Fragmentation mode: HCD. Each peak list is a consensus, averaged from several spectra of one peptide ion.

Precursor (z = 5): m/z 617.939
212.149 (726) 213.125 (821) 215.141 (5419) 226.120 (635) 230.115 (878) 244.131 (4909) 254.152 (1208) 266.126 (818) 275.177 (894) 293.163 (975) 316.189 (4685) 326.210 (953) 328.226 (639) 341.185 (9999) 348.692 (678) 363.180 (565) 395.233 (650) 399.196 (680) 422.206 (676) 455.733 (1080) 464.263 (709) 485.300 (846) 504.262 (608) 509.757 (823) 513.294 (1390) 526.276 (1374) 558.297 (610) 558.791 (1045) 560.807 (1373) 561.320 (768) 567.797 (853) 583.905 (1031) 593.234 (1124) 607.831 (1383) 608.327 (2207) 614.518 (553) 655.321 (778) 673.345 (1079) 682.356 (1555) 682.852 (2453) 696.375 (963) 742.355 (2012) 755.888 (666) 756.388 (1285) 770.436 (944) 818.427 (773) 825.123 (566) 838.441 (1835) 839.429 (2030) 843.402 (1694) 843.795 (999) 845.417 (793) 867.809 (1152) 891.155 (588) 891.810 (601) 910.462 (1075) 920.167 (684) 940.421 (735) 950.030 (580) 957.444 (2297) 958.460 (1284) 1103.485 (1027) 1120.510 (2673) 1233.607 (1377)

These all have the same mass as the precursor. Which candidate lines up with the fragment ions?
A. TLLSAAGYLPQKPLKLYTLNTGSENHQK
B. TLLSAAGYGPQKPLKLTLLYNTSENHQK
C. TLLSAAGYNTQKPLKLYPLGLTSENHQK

Answer: B
b and y ions matched in the spectrum: 10 for A, 16 for B and 13 for C.

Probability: 99%
Identified fragments: b2 (215.141) | y9 (1120.510) | y8 (957.444) | y6 (742.355) | y7 (843.402) | y10 (1233.607) | y4 (526.276) | y8 isotope (958.460) | y9-NH3 (1103.485) | y22 3+ (843.795) | y20 3+ (770.436) | y2 (275.177) | int SAA (230.115) | y5 (655.321) | y8-NH3 (940.421) | y25 3+ (920.167) | y7 2+ (422.206) | b3 (328.226) | y24 3+ (891.155) | y16 2+ (950.030)